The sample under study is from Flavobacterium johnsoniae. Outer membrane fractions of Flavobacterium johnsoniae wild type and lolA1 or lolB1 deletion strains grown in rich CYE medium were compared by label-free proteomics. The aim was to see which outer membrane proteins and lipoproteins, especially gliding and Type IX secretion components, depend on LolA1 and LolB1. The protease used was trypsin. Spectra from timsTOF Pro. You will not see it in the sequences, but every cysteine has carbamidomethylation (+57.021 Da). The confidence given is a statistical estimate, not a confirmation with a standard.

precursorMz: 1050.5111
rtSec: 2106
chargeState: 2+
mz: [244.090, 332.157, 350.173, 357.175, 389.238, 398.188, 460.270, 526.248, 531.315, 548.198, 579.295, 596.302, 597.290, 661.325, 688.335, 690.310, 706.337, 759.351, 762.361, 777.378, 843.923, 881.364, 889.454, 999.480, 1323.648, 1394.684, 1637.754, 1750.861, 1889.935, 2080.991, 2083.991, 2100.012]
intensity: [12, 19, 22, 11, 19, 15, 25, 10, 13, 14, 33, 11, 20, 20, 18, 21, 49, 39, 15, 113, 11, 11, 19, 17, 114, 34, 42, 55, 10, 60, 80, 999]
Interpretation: YSVLNEAPSSYQTEAALEK (very strong, 99%)
PTMs: none
Chemical formula: C92H142N22O34
Error: +0.8 ppm
Bonds covered: 9 of 18
Organism: Flavobacterium johnsoniae
Neutral mass: 2099.008 Da
Stretches of unproven order: Y1-V3, P8-Y11, Q12-E14, L17-K19
Ion assignments: 332.157 b3-H2O; 350.173 b3; 357.175 int. LNE; 389.238 y3; 460.270 y4; 531.315 y5; 688.335 b6-H2O; 706.337 b6; 762.361 y14++; 777.378 b7; 889.454 y8; 1323.648 y12; 1394.684 y13; 1637.754 y15; 1750.861 y16; 2100.012 precursor